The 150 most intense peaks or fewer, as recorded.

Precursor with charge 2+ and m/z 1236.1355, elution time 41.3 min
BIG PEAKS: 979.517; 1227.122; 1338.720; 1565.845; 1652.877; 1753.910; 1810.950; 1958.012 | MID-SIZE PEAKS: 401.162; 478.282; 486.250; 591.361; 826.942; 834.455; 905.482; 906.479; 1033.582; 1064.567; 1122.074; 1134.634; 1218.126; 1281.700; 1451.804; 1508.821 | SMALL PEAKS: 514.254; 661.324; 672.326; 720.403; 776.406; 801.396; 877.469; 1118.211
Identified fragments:
mz,ion
478.282,y4
591.361,y5 +L
720.403,y6 +E
834.455,y7 +N
905.482,y8 +A
1033.582,y9 +K
1134.634,y10 +T
1281.700,y11 +F
1338.720,y12 +G
1451.804,y13 +I
1508.821,y14 +G
1565.845,y15 +G
1652.877,y16 +S
826.942,y16^2
1753.910,y17 +T
877.469,y17^2
1810.950,y18 +G
1958.012,y19 +F
979.517,y19^2
1064.567,y21^2 +GI
1122.074,y22^2 +D
401.162,b4
514.254,b5 +I
661.324,b6 +F
1227.122,precursor-H2O^2
906.479,y8 iso1
Best match: VEDGIFGTSGGIGFTKANELFVGR, 99%
PTMs: none
Formula: C111H171N29O35
Calculated mass: 2470.2492 Da
Error: +2.9 ppm
Share of listed intensity explained: 97%
Residues the ladder does not order: V1-E2, F21-R24

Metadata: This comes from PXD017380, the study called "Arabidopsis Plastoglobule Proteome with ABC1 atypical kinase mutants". Organism(s): Arabidopsis thaliana. Proteolytic enzyme: trypsin. Recorded on Q Exactive.